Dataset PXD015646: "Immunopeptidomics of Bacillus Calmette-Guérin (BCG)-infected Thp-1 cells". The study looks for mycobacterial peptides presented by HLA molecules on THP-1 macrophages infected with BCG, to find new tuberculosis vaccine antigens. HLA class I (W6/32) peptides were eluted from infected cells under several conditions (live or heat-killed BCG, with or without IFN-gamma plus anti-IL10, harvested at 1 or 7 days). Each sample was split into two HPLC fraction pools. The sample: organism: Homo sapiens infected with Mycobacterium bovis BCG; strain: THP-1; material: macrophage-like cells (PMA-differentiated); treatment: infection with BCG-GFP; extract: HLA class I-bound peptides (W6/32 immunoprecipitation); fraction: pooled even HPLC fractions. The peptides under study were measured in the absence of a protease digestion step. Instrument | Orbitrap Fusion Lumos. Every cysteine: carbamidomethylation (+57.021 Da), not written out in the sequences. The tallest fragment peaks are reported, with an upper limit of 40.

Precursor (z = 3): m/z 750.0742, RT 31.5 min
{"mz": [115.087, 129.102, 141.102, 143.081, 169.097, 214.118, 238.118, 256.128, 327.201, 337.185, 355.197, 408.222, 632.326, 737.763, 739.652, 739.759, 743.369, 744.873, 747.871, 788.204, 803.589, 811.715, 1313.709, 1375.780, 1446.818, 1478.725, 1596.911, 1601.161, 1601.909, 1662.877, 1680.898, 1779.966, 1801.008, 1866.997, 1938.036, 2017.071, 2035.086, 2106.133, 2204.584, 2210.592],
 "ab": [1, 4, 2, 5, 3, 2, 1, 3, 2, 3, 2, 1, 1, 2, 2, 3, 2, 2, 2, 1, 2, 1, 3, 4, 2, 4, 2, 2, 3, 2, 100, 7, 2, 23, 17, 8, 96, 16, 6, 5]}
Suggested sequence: AAAPASVPAQAPKRTQAPTKASE 90%
Modifications: none; Chemical formula: C96H162N30O32; Calculated monoisotopic mass: 2247.1971 Da; Error: +1.6 ppm; Stretches of unproven order: P8-A11, P12-A17, P18-E23
Explained peaks:
632.33,y6
1313.71,y12
1680.90,y16
1779.97,y17
1867.00,y18
1938.04,y19
2035.09,y20
2106.13,y21
143.08,b2
214.12,b3
1662.88,y16-18
2017.07,y20-18
115.09,a2
141.10,int. AP-28
169.10,int. AP
238.12,int. PAS-18
256.13,int. PAS
327.20,int. PTK
355.20,int. PASV